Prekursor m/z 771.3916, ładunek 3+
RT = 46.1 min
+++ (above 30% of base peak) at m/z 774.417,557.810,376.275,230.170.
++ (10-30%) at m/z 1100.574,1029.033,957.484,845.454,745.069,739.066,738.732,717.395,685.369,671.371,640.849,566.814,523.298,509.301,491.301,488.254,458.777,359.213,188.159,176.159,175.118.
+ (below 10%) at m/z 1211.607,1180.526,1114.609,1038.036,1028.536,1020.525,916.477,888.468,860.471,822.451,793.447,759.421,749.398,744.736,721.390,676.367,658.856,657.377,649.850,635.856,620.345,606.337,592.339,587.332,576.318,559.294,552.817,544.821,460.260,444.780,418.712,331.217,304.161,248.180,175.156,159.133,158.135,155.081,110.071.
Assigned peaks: 376.28 y1 | 491.30 y2 | 620.35 y3 | 717.40 y4 | 774.42 y5 | 845.45 y6 | 1100.57 y9 | 359.21 b1 | 488.25 b2 | 559.29 b3 | 458.78 b4^2+ | 523.30 b5^2+ | 1114.61 b6-98 | 557.81 b6-98^2+ | 606.34 b7-98^2+ | 649.85 b8-98^2+ | 685.37 b9-98^2+ | 749.40 b11-98^2+ | 331.22 a1 | 460.26 a2 | 738.73 p-98^3+ | 155.08 int GP | 230.17 intact tag | 739.07 p-98^3+ iso1
Ranking:
  [TMT6plex]-EEAK[TMT6plex]ES[Phospho]PSAAGPEDK[TMT6plex] - 99%
Modifications: a TMT 6/10/11-plex tag on the N-terminus, a TMT 6/10/11-plex tag on K4, phosphorylation on S6 and a TMT 6/10/11-plex tag on K15; Calculated mass: 2311.1553 Da; Precursor error: -1.0 ppm; Bond coverage: 12 of 14; Source protein: MAP7 domain-containing protein 1 (MAP7D1, Q3KQU3); Location: 512-526; Organism: Homo sapiens; Residues the ladder does not order: P7-A9

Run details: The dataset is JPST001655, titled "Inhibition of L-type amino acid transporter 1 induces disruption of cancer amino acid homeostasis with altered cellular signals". Origin (species): Homo sapiens. The sample: material: biliary tract cancer cells; strain: KKU-055; time: 30 min; extract: Fe(III)-IMAC phosphopeptide enrichment. Protease used: trypsin. Instrument used: Q Exactive.